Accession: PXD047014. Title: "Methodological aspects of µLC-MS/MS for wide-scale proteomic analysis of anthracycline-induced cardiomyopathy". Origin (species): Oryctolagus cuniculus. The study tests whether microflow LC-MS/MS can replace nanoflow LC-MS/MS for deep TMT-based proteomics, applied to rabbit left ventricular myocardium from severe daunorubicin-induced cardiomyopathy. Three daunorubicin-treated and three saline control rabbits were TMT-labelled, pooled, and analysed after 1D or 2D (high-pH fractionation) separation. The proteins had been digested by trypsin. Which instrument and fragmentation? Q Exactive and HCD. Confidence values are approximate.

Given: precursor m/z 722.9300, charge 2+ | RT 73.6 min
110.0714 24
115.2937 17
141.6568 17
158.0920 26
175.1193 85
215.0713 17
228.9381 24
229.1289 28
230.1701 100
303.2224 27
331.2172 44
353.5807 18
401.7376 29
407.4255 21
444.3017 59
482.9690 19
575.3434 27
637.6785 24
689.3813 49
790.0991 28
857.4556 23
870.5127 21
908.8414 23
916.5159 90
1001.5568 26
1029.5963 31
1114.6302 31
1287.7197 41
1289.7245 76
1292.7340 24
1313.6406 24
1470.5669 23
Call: [+229.1629]-TLMNLGGLAVAR - very high, 99%
Modifications: a TMT 6/10/11-plex tag on the N-terminus
Calculated mass: 1443.8435 Da
Matched intensity: 58%
Cleavages seen: 7 of 11
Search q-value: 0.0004
Protein match: Transgelin (TAGLN2, G1TKE3)
Location: 114-125
Observed mass: 1443.845 Da
Ion assignments: 158.0920: y1-NH3; 175.1193: y1; 229.1289: y2-NH3; 230.1701: intact tag; 303.2224: a1; 331.2172: b1; 444.3017: b2; 575.3434: b3; 689.3813: b4; 870.5127: y9; 916.5159: b7; 1001.5568: y10; 1029.5963: b8; 1114.6302: y11